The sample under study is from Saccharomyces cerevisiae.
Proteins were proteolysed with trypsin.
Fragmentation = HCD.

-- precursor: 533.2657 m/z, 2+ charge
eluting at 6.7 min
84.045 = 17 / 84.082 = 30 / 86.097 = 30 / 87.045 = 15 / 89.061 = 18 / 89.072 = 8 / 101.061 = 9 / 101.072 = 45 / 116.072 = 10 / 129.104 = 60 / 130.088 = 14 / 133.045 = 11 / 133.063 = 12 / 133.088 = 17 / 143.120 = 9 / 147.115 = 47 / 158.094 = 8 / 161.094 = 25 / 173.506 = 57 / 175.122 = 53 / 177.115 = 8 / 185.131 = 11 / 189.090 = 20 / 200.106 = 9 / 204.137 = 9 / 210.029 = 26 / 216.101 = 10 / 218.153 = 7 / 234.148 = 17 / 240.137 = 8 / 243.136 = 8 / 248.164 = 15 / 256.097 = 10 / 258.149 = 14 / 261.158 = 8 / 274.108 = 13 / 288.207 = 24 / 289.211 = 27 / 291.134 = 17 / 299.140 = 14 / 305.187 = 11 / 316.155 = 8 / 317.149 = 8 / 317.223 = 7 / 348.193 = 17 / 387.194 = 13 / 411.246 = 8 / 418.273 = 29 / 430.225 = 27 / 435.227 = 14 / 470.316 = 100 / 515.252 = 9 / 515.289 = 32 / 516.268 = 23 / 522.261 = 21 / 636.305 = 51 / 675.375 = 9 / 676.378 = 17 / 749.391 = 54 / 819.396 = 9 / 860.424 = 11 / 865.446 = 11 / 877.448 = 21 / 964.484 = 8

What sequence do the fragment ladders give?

A neutral mass of 1064.517 Da follows from the precursor at m/z 533.2657 with charge 2+.

The y series is read from the C-terminus and starts from water plus a proton (19.018):
y1 147.115: +128.097 = K
y2 261.158: +114.043 = N
y3 348.193: +87.035 = S
y4 435.227: +87.034 = S
y5 522.261: +87.034 = S
y6 636.305: +114.044 = N
y7 749.391: +113.086 = L/I
y8 877.448: +128.057 = Q
y9 964.484: +87.036 = S
Delta (MH+ - last y): 101.04 = T

b-ion ladder, read starting at the N-terminus, from a single proton (1.007):
b2 189.090: +188.083 = a mass that would fit S + T
b3 317.149: +128.059 = Q

We match the spectrum to TSQLNSSSNK, calculated mass 1064.510 Da. The masses do not tell L from I, so that choice is not read from the ladders.

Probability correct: 99%
Peak annotations:
- 84.05: immonium Q-NH3
- 84.08: immonium K-NH3
- 86.10: immonium L/I
- 101.07: immonium Q
- 129.10: y1-H2O
- 130.09: y1-NH3
- 147.12: y1
- 161.09: a2
- 189.09: b2
- 261.16: y2
- 299.14: b3-H2O
- 317.15: b3
- 348.19: y3
- 430.23: y8-H2O++
- 435.23: y4
- 522.26: y5
- 636.31: y6
- 749.39: y7
- 860.42: y8-NH3
- 877.45: y8
- 964.48: y9